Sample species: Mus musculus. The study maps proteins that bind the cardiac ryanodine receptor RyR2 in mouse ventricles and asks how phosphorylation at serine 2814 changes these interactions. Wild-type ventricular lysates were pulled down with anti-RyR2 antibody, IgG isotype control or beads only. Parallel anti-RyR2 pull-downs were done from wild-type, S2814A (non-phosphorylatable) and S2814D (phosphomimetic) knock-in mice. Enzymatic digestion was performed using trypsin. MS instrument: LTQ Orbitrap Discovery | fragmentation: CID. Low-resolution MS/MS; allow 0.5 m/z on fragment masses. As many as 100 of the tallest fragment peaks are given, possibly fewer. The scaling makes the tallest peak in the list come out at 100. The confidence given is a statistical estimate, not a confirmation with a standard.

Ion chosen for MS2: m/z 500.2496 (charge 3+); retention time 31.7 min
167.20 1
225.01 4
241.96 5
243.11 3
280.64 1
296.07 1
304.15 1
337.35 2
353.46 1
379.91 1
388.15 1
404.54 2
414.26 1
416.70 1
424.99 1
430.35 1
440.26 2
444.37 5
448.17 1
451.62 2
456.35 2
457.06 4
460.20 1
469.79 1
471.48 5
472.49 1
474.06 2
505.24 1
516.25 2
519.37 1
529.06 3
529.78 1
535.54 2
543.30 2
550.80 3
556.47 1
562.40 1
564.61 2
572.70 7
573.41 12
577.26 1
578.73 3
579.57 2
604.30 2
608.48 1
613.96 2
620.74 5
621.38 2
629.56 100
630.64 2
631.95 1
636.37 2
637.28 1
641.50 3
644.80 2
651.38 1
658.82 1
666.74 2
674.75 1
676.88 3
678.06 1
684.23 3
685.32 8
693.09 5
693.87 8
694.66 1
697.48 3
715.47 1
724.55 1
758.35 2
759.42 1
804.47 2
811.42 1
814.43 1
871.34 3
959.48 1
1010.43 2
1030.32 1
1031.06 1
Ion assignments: 444.37 -> y3 +HC[+57.0215]K; 572.70 -> y9^2; 629.56 -> y10^2 +I; 241.96 -> b2 +LQ; 676.88 -> b11^2
Top hit: LQINAQNC[+71.0371]VHC[+57.0215]K
Estimated probability: 70%
Measured neutral mass: 1497.727 Da